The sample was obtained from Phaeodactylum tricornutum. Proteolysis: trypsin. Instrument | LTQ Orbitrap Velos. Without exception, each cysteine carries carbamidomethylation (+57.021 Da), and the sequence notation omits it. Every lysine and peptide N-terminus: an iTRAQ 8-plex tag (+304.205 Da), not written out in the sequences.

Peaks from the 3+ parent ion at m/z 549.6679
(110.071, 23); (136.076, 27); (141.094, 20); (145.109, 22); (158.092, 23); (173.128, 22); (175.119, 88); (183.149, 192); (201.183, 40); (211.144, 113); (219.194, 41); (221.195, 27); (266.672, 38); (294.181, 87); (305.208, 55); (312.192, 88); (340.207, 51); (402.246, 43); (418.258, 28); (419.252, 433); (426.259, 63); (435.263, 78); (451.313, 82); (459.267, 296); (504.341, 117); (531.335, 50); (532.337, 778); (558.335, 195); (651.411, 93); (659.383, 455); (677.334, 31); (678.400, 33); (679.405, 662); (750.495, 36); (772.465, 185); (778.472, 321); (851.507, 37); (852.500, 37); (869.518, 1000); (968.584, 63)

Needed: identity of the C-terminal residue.
Arginine, i.e. R.

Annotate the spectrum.
175.119 is y1, 402.246 is y4, 459.267 is y5, 558.335 is y6, 659.383 is y7, 772.465 is y8, 869.518 is y9, 435.263 is y9(2+), 968.584 is y10, 419.252 is b1, 532.337 is b2, 679.405 is b3, 778.472 is b4, 158.092 is y1-NH3, 851.507 is y9-H2O, 852.500 is y9-NH3, 426.259 is y9-H2O(2+), 504.341 is a2, 651.411 is a3, 183.149 is PL-CO internal, 211.144 is PL internal, 294.181 is PLT-H2O internal, 312.192 is PLT internal

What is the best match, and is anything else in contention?
  NIFVPLTVGGGIR - confident, 99%

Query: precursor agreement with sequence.
By calculation the m/z is 549.6680, which means an error of -0.2 ppm.